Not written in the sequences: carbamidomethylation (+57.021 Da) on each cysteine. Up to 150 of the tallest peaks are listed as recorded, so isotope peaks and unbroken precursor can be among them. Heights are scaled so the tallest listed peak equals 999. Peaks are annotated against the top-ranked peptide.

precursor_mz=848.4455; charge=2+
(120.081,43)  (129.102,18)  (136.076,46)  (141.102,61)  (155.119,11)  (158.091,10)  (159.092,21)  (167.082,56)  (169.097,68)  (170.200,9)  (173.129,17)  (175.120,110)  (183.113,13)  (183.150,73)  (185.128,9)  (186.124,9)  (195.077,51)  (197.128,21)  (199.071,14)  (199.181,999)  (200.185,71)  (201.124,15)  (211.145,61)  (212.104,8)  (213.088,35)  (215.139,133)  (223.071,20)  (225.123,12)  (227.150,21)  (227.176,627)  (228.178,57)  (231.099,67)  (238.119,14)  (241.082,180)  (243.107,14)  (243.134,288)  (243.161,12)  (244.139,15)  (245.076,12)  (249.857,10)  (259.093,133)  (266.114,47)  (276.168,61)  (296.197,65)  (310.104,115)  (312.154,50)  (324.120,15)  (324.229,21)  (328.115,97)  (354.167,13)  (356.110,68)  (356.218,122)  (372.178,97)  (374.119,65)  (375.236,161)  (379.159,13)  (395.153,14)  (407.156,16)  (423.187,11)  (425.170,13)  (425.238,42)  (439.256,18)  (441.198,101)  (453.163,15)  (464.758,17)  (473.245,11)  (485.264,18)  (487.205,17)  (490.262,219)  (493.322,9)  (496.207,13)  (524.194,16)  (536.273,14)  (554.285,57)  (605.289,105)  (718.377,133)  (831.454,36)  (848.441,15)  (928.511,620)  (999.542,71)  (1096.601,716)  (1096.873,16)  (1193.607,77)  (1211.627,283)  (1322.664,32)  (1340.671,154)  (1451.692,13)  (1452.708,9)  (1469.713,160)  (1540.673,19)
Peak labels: 175.120 [y1] | 276.168 [y2] | 375.236 [y3] | 490.262 [y4] | 605.289 [y5] | 718.377 [y6] | 831.454 [y7] | 928.511 [y8] | 464.758 [y8++] | 999.542 [y9] | 1096.601 [y10] | 1211.627 [y11] | 1340.671 [y12] | 1469.713 [y13] | 227.176 [b2] | 356.218 [b3] | 485.264 [b4] | 158.091 [y1-NH3] | 1193.607 [y11-H2O] | 1322.664 [y12-H2O] | 1451.692 [y13-H2O] | 199.181 [a2] | 848.441 [precursor++] | 141.102 [internal PA-CO] | 169.097 [internal PA] | 173.129 [internal VT-CO] | 183.113 [internal VT-H2O] | 183.150 [internal PL-CO] | 195.077 [internal S[+27.9949]P-H2O] | 201.124 [internal VT] | 211.145 [internal PL] | 213.088 [internal S[+27.9949]P] | 215.139 [internal LE-CO] | 225.123 [internal LE-H2O] | 231.099 [internal EE-CO] | 241.082 [internal EE-H2O] | 243.134 [internal LE] | 245.076 [internal ES[+27.9949]] | 259.093 [internal EE] | 324.229 [internal PLL] | 354.167 [internal LEE-H2O] | 356.110 [internal EES[+27.9949]-H2O] | 372.178 [internal LEE] | 374.119 [internal EES[+27.9949]] | 439.256 [internal PLLD] | 487.205 [internal LEES[+27.9949]] | 554.285 [internal PLLDD] | 200.185 [a2 iso1] | 228.178 [b2 iso1] | 244.139 [internal LE iso1] | 1452.708 [y13-H2O iso1]
Match: ILEES[+27.9949]PAPLLDDVTR - strong
PTMs: formylation on S5 | Elemental formula: C74H122N18O27 | Calculated monoisotopic mass: 1694.8727 Da | From protein: Uncharacterized protein (SMACR_01282, A0A8S8ZXI4) | Residues: 288-302 | Taxon: Sordaria macrospora | Precursor neutral mass: 1694.876 Da | Residues the ladder does not order: none

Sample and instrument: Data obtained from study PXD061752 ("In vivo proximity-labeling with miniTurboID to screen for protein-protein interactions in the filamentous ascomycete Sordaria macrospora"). The specimen is from Sordaria macrospora. Conditions of this sample: material: mycelium, biotin affinity-enriched proteins; medium: Biomalt maize medium. The peptides result from digestion with trypsin. Mass spectrometer used: Q Exactive HF. Fragment peaks have been charge-reduced to 1+ wherever their charge could be determined.